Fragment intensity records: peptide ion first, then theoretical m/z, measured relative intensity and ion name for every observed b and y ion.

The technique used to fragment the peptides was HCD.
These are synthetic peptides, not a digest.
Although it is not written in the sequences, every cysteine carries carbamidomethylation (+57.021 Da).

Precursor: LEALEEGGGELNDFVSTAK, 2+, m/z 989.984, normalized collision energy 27
| 147.1128 | 9 | <y1>;
| 218.1499 | 9 | <y2>;
| 243.1339 | 48 | <b2>;
| 314.1711 | 100 | <b3>;
| 406.2296 | 47 | <y4>;
| 427.2551 | 21 | <b4>;
| 505.2980 | 15 | <y5>;
| 556.2977 | 23 | <b5>;
| 685.3403 | 10 | <b6>;
| 742.3618 | 16 | <b7>;
| 868.9205 | 11 | <y17(2+)>;
| 881.4363 | 18 | <y8>;
| 994.5204 | 20 | <y9>;
| 1123.5630 | 14 | <y10>;
| 1180.5845 | 18 | <y11>;
| 1237.6060 | 24 | <y12>;
| 1294.6273 | 79 | <y13>;
| 1423.6699 | 50 | <y14>;
| 1552.7125 | 27 | <y15>

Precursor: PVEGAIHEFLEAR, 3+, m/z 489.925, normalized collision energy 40
| 175.1190 | 73 | <y1>;
| 197.1284 | 43 | <b2>;
| 246.1561 | 100 | <y2>;
| 326.1711 | 19 | <b3>;
| 352.6899 | 5 | <b7(2+)>;
| 375.1987 | 16 | <y3>;
| 383.1925 | 9 | <b4>;
| 417.2112 | 4 | <b8(2+)>;
| 451.2299 | 54 | <y7(2+)>;
| 454.2296 | 25 | <b5>;
| 488.2827 | 24 | <y4>;
| 507.7720 | 4 | <y8(2+)>;
| 567.3137 | 8 | <b6>;
| 571.8013 | 6 | <y10(2+)>;
| 635.3511 | 84 | <y5>;
| 704.3726 | 2 | <b7>;
| 764.3937 | 92 | <y6>;
| 901.4526 | 59 | <y7>

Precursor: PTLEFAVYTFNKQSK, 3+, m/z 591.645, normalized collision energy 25
| 147.1128 | 7 | <y1>;
| 199.1077 | 33 | <b2>;
| 234.1448 | 7 | <y2>;
| 312.1918 | 4 | <b3>;
| 362.2034 | 4 | <y3>;
| 376.2085 | 4 | <y6(2+)>;
| 426.7323 | 12 | <y7(2+)>;
| 441.2344 | 11 | <b4>;
| 490.2984 | 3 | <y4>;
| 508.2640 | 20 | <y8(2+)>;
| 557.7982 | 9 | <y9(2+)>;
| 588.3028 | 8 | <b5>;
| 593.3168 | 11 | <y10(2+)>;
| 604.3413 | 10 | <y5>;
| 659.3399 | 24 | <b6>;
| 666.8510 | 28 | <y11(2+)>;
| 731.3723 | 34 | <y12(2+)>;
| 751.4097 | 18 | <y6>;
| 758.4083 | 22 | <b7>;
| 770.3958 | 2 | <b13(2+)>;
| 787.9143 | 100 | <y13(2+)>;
| 838.4381 | 76 | <y14(2+)>;
| 852.4574 | 24 | <y7>;
| 921.4716 | 5 | <b8>;
| 1015.5208 | 20 | <y8>;
| 1114.5891 | 5 | <y9>;
| 1185.6262 | 2 | <y10>;
| 1332.6947 | 3 | <y11>

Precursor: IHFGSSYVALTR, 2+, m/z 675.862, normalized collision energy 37
| 175.1190 | 11 | <y1>;
| 251.1503 | 66 | <b2>;
| 276.1666 | 3 | <y2>;
| 389.2507 | 2 | <y3>;
| 398.2187 | 15 | <b3>;
| 455.2401 | 1 | <b4>;
| 460.2878 | 5 | <y4>;
| 559.3562 | 3 | <y5>;
| 619.3198 | 12 | <y11(2+)>;
| 722.4196 | 5 | <y6>;
| 792.3675 | 1 | <b7>;
| 809.4516 | 6 | <y7>;
| 891.4359 | 1 | <b8>;
| 896.4836 | 8 | <y8>;
| 953.5051 | 56 | <y9>;
| 962.4730 | 1 | <b9>;
| 1100.5735 | 100 | <y10>;
| 1237.6324 | 1 | <y11>

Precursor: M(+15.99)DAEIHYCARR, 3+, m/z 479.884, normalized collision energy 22
| 175.1190 | 4 | <y1>;
| 263.0696 | 25 | <b2>;
| 281.6476 | 1 | <y4(2+)>;
| 334.1067 | 12 | <b3>;
| 357.1498 | 1 | <b6(2+)>;
| 363.1792 | 9 | <y5(2+)>;
| 431.7087 | 23 | <y6(2+)>;
| 463.1493 | 6 | <b4>;
| 488.2507 | 36 | <y7(2+)>;
| 552.7720 | 52 | <y8(2+)>;
| 562.2878 | 1 | <y4>;
| 576.2334 | 1 | <b5>;
| 588.2905 | 100 | <y9(2+)>;
| 632.2659 | 4 | <b10(2+)>;
| 645.8040 | 59 | <y10(2+)>;
| 713.2923 | 2 | <b6>;
| 725.3511 | 1 | <y5>

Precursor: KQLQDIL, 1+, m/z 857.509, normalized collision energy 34
| 132.1019 | 11 | <y1>;
| 257.1608 | 40 | <b2>;
| 370.2449 | 71 | <b3>;
| 498.3035 | 25 | <b4>;
| 613.3304 | 100 | <b5>;
| 726.4145 | 65 | <b6>

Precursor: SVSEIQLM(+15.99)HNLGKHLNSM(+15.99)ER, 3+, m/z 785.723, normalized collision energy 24
| 187.1077 | 32 | <b2>;
| 274.1397 | 17 | <b3>;
| 403.1823 | 17 | <b4>;
| 451.7111 | 45 | <y7(2+)>;
| 516.2664 | 22 | <b5>;
| 652.2719 | 24 | <y5>;
| 726.3622 | 24 | <y12(2+)>;
| 799.8799 | 19 | <y13(2+)>;
| 852.4485 | 16 | <b15(2+)>;
| 856.4220 | 27 | <y14(2+)>;
| 902.4149 | 27 | <y7>;
| 920.4512 | 83 | <y15(2+)>;
| 976.9933 | 45 | <y16(2+)>;
| 1085.0306 | 100 | <y18(2+)>;
| 1453.7468 | 15 | <b13>

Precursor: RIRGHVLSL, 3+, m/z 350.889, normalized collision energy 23
| 110.0706 | 1 | <imm(H)>;
| 132.1019 | 27 | <y1>;
| 213.6504 | 1 | <b3(2+)>;
| 219.1339 | 35 | <y2>;
| 242.1611 | 1 | <b4(2+)>;
| 270.1924 | 1 | <b2>;
| 310.6906 | 27 | <b5(2+)>;
| 332.2180 | 1 | <y3>;
| 360.2248 | 71 | <b6(2+)>;
| 416.7668 | 95 | <b7(2+)>;
| 426.2935 | 1 | <b3>;
| 431.2864 | 1 | <y4>;
| 460.2829 | 100 | <b8(2+)>;
| 483.3150 | 1 | <b4>;
| 620.3740 | 1 | <b5>;
| 719.4423 | 1 | <b6>

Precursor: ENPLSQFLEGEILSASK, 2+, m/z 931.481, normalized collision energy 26
| 147.1128 | 2 | <y1>;
| 234.1448 | 7 | <y2>;
| 244.0928 | 11 | <b2>;
| 305.1819 | 6 | <y3>;
| 341.1456 | 8 | <b3>;
| 392.2140 | 16 | <y4>;
| 454.2296 | 9 | <b4>;
| 505.2980 | 10 | <y5>;
| 541.2617 | 4 | <b5>;
| 618.3821 | 6 | <y6>;
| 669.3203 | 3 | <b6>;
| 704.8696 | 1 | <y13(2+)>;
| 747.4247 | 3 | <y7>;
| 761.4116 | 1 | <y14(2+)>;
| 804.4462 | 24 | <y8>;
| 809.9380 | 100 | <y15(2+)>;
| 816.3887 | 6 | <b7>;
| 866.9594 | 2 | <y16(2+)>;
| 929.4727 | 4 | <b8>;
| 933.4888 | 24 | <y9>;
| 1046.5729 | 25 | <y10>;
| 1058.5153 | 3 | <b9>;
| 1193.6412 | 32 | <y11>;
| 1244.5793 | 2 | <b11>;
| 1321.6998 | 18 | <y12>;
| 1357.6635 | 2 | <b12>;
| 1408.7318 | 36 | <y13>;
| 1470.7474 | 1 | <b13>;
| 1521.8159 | 3 | <y14>;
| 1618.8687 | 6 | <y15>

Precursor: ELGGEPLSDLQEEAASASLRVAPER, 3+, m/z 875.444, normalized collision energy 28
| 175.1190 | 4 | <y1>;
| 243.1339 | 4 | <b2>;
| 300.1554 | 1 | <b3>;
| 357.1768 | 3 | <b4>;
| 401.2143 | 1 | <y3>;
| 472.2514 | 1 | <y4>;
| 486.2195 | 7 | <b5>;
| 543.3067 | 1 | <y10(2+)>;
| 578.8253 | 2 | <y11(2+)>;
| 614.3439 | 4 | <y12(2+)>;
| 678.8651 | 4 | <y13(2+)>;
| 696.3563 | 1 | <b7>;
| 743.3864 | 7 | <y14(2+)>;
| 783.3883 | 1 | <b8>;
| 807.4157 | 10 | <y15(2+)>;
| 863.9578 | 13 | <y16(2+)>;
| 921.4713 | 13 | <y17(2+)>;
| 964.9872 | 35 | <y18(2+)>;
| 1021.5293 | 8 | <y19(2+)>;
| 1070.0557 | 100 | <y20(2+)>;
| 1134.5769 | 2 | <y21(2+)>;
| 1163.0876 | 3 | <y22(2+)>;
| 1191.5984 | 15 | <y23(2+)>